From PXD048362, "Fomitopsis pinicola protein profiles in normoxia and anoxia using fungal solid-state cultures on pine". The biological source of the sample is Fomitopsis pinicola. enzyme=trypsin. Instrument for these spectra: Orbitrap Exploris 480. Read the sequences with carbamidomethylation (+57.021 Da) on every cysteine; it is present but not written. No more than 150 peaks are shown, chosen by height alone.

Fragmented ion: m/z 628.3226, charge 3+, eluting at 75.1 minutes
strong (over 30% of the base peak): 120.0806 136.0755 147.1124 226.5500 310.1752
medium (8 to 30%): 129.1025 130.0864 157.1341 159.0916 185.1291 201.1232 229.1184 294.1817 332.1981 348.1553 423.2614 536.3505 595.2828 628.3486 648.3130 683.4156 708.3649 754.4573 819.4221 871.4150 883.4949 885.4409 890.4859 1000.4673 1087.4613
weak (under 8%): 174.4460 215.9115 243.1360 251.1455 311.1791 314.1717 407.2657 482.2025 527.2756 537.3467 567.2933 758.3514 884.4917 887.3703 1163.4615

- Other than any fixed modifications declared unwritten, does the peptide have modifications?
  No.

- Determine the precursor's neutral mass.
  With 1.00728 as the proton mass, (m/z − 1.00728) × 3 = 1881.946 Da.

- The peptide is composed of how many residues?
  Residues: 16.

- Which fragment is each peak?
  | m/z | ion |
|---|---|
| 136.0755 | Imm-Y |
| 120.0806 | Imm-F |
| 310.1752 | y2 |
| 147.1124 | y1 |
| 129.1025 | y1-H2O |
| 157.1341 | a2 |
| 185.1291 | b2 |
| 130.0864 | y1-NH3 |
| 754.4573 | y6 |
| 595.2828 | b6 |
| 536.3505 | y4 |
| 885.4409 | y15²⁺ |
| 883.4949 | y7 |
| 683.4156 | y5 |
| 708.3649 | b7 |
| 348.1553 | int(EAF) |
| 423.2614 | y3 |
| 871.4150 | b8 |
| 1000.4673 | b9 |
| 332.1981 | int(AFL) |
| 884.4917 | y7 isotope |
| 311.1791 | y2 isotope |

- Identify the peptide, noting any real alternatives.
  IATDHGLYEEAFLIYK (confidence 99%)

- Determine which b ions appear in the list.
  b2, b6, b7, b8 and b9.

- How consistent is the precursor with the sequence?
  Since the calculated m/z is 628.3244, the error works out to -2.8 ppm.